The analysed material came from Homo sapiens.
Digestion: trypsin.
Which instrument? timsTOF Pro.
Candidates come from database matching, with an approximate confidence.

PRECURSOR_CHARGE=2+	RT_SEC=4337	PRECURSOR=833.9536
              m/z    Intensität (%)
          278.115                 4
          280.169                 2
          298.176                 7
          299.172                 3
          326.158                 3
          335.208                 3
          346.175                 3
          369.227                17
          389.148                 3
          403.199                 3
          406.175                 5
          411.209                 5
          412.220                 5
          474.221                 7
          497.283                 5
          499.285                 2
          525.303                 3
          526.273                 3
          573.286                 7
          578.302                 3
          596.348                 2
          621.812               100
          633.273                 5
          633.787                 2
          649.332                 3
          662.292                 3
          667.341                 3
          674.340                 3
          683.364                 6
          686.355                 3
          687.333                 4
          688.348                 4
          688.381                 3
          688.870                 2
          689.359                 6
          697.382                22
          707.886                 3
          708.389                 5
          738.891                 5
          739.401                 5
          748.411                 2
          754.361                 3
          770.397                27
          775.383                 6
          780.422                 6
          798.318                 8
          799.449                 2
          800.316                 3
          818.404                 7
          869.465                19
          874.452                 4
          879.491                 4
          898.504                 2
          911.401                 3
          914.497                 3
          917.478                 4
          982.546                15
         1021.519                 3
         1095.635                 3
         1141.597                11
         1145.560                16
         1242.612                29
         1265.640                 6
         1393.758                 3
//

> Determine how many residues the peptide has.
15 residues in total.

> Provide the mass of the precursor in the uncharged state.
In daltons, 1665.893, from (m/z − 1.00728) × 2.

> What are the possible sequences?
ATTPNSLLVSWQPPR
Match probability: 99%
Other possibilities: n/a

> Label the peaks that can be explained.
369.227 = y3 | 412.220 = int. PNSL | 497.283 = y4 | 525.303 = int. PNSLL | 667.341 = b7-H2O | 683.364 = y5 | 688.381 = y12-H2O++ | 688.870 = y12-NH3++ | 697.382 = y12++ | 739.401 = y13-NH3++ | 770.397 = y6 | 780.422 = b8-H2O | 869.465 = y7 | 879.491 = b9-H2O | 982.546 = y8 | 1095.635 = y9 | 1393.758 = y12

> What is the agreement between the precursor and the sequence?
From the calculated m/z, 833.9492, an error of +5.3 ppm follows.

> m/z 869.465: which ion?
The peak at m/z 869.465 is y7: the last 7 residues (VSWQPPR), charge 1+.

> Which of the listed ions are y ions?
y3, y4, y5, y6, y7, y8, y9 and y12.

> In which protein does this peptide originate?
Fibronectin (FN1, P02751), residues 2004 to 2018.